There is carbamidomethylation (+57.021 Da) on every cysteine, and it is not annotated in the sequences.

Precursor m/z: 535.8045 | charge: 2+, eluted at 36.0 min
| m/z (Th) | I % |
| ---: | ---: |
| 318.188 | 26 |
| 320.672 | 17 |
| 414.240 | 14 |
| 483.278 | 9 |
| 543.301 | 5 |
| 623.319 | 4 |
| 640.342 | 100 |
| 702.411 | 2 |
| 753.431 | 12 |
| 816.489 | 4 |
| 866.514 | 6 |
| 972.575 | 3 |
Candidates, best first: {"GFLLPEAPAR": 0.90}
Modified residues: none | Elemental formula: C50H79N13O13 | Mass error: +2.3 ppm | Intensity explained: 76% | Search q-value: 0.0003 | Taxon: Arabidopsis thaliana | Neutral mass: 1069.594 Da | Order not fixed by the main ion series: G1-F2, P5-E6, A7-R10
Peaks accounted for:
640.342	y6+
320.672	y6++
414.240	y4+
753.431	y7+
866.514	y8+
623.319	y6-NH3+

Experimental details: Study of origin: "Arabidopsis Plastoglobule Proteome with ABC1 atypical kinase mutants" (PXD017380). Species of origin: Arabidopsis thaliana. Sample details: strain: Col-0; time: 2.5 weeks growth; medium: soil, 16 hour photoperiod. The proteins were cleaved with trypsin. Instrument for these spectra: Q Exactive.